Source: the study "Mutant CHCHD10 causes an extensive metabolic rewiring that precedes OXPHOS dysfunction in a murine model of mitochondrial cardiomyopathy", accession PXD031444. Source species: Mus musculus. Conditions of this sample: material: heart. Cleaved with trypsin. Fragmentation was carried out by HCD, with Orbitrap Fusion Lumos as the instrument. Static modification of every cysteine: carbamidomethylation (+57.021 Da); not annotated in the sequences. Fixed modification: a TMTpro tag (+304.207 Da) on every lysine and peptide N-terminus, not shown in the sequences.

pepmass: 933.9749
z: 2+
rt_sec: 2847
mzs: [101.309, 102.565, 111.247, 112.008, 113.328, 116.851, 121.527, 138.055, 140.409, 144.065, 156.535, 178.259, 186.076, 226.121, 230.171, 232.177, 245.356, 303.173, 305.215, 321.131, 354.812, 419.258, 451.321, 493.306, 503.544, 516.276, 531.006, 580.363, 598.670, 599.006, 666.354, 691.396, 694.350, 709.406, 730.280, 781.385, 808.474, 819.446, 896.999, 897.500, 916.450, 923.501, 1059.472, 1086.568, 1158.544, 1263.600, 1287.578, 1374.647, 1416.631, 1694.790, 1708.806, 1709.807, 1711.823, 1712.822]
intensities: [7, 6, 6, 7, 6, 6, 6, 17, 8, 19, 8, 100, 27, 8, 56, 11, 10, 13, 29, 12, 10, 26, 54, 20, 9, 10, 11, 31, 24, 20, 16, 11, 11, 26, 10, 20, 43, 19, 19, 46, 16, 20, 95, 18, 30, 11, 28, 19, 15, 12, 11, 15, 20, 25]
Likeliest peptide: NGW(+31.99)SYDVEEK
Certainty: 0.90
Formula: C70[13C]14H125N15[15N]4O28 | Monoisotopic mass: 1865.9293 Da | Precursor mass error: +3.2 ppm | Explained intensity: 43% | Backbone bonds with an ion: 8 of 9 | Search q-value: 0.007 | Organism: Mus musculus | Precursor neutral mass: 1865.935 Da | Order not fixed by the main ion series: G2-W3
Peak assignments: 305.215 cleaved tag, 419.258 b1, 451.321 y1, 580.363 y2, 666.354 a3, 691.396 y3-H2O, 694.350 b3, 709.406 y3, 781.385 b4, 808.474 y4, 923.501 y5, 1059.472 b6, 1086.568 y6, 1158.544 b7, 1287.578 b8, 1374.647 y8-NH3, 1416.631 b9